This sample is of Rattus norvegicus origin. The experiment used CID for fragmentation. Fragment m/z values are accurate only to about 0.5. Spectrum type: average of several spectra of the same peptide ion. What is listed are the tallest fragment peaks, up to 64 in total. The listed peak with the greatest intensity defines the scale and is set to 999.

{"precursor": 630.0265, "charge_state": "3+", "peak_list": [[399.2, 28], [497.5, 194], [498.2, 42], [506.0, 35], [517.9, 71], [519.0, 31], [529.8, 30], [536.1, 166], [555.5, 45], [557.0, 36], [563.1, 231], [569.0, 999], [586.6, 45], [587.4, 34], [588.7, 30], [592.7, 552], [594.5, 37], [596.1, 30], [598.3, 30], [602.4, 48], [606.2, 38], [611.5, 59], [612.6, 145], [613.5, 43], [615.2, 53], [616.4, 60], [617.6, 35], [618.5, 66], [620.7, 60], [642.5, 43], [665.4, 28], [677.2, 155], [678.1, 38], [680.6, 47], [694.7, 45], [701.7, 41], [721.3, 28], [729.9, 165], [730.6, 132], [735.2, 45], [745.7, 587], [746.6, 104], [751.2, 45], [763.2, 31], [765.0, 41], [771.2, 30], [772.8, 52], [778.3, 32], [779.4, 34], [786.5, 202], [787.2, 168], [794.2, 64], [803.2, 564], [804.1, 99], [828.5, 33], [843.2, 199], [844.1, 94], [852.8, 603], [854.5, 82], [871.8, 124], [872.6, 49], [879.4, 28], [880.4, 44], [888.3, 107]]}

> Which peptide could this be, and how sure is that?
LAVDHENVRPDIVLLGK
Posterior probability: 99%

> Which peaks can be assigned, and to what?
m/z 399.2: b4
m/z 536.1: b5 or y14^3+
m/z 569.0: y15^3+
m/z 592.7: y16^3+
m/z 612.6: y11^2+
m/z 642.5: y6
m/z 665.4: b6
m/z 677.2: y12^2+
m/z 729.9: b13^2+
m/z 745.7: y13^2+
m/z 779.4: b7
m/z 786.5: b14^2+
m/z 803.2: y14^2+
m/z 843.2: b15^2+
m/z 852.8: y15^2+
m/z 854.5: y8
m/z 871.8: b16^2+
m/z 888.3: y16^2+

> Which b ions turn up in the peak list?
b4, b6, b7, b13, b14, b15 and b16.

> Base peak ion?
The signal at m/z 569.0 is annotated y15^3+: the last 15 residues (VDHENVRPDIVLLGK), charge 3+.